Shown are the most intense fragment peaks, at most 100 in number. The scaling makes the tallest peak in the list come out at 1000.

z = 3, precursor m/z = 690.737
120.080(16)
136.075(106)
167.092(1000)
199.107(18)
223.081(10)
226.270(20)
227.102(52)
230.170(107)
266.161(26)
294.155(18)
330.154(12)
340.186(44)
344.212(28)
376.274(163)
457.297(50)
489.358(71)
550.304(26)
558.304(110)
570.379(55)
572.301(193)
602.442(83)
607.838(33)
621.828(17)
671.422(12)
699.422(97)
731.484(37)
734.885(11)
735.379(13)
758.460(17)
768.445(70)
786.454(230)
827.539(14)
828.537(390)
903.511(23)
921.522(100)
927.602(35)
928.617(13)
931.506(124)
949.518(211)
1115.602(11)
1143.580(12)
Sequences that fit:
  [TMT6plex]-NLLESYH[Carbamidomethyl]VPELIK[TMT6plex] | 0.90
Chemical formula: C90[13C]8H158N20[15N]2O26
Calculated mass: 2069.1927 Da
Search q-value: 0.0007
Protein match: Leucine-rich PPR motif-containing protein, mitochondrial (LRPPRC, P42704)
Neutral mass: 2069.189 Da
Order taken from the database: none
Assigned peaks: 376.274 is y1, 489.358 is y2, 602.442 is y3, 731.484 is y4, 828.537 is y5, 927.602 is y6, 344.212 is b1, 457.297 is b2, 570.379 is b3, 699.422 is b4, 786.454 is b5, 949.518 is b6, 572.301 is b7²⁺, 734.885 is b10²⁺, 768.445 is b5-H2O, 931.506 is b6-H2O, 671.422 is a4, 758.460 is a5, 921.522 is a6, 199.107 is internal-PE-CO, 227.102 is internal-PE, 266.161 is internal-H[Carbamidomethyl]V-CO, 294.155 is internal-H[Carbamidomethyl]V, 340.186 is internal-PEL, 136.075 is imm. Y, 230.170 is intact tag

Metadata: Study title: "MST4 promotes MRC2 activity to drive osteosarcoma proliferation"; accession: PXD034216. The sample material stems from Homo sapiens. Conditions of this sample: strain: SaOS-2; material: osteosarcoma cells; tmt mix: MST4 overexpression and empty vector control, three replicates each. The peptides come from proteins digested with trypsin. Mass spectrometer Orbitrap Fusion, fragmentation HCD.